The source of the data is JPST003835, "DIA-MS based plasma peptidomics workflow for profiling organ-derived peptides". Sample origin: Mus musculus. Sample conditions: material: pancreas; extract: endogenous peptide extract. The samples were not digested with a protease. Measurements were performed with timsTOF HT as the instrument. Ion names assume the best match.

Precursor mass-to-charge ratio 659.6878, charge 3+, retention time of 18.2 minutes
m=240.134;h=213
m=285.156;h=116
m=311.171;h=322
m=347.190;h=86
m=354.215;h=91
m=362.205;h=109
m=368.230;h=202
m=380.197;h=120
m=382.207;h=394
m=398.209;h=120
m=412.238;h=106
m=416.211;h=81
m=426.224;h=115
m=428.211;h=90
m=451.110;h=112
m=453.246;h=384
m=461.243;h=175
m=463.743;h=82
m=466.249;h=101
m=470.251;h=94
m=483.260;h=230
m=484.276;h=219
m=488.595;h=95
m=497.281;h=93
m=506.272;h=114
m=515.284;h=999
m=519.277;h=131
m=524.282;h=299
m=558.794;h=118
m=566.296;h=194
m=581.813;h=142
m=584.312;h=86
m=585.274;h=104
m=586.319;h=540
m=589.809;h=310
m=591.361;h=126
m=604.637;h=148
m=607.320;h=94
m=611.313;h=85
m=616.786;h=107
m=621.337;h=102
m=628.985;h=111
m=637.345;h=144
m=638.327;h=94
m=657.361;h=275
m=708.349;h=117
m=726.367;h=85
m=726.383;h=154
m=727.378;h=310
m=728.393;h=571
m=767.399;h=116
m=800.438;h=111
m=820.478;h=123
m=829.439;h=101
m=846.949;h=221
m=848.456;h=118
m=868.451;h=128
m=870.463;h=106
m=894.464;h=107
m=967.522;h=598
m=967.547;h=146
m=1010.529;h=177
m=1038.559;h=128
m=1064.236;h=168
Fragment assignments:
347.190,y3 +KAE
515.284,y5 +PA
586.319,y6 +A
657.361,y7 +A
728.393,y8 +A
870.463,y10 +AA
967.522,y11 +P
1038.559,y12 +A
727.378,y17++
846.949,y20++ +PAA
285.156,b4
382.207,b5 +P
453.246,b6 +A
524.282,b7 +A
767.399,b10 +AAT
868.451,b11 +T
1010.529,b13 +AA
506.272,b7-H2O
354.215,a5
240.134,internal-AAP
311.171,internal-AAAP
368.230,internal-APAK
Rank 1: AAAAPAAAATTAAPAAAAAPAKAE (99%)
PTMs: none | Bonds covered: 14 of 23 | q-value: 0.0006 | Protein match: Large ribosomal subunit protein uL10 (Rplp0, P14869) | Position in protein: 276-299 | Neutral mass: 1976.042 Da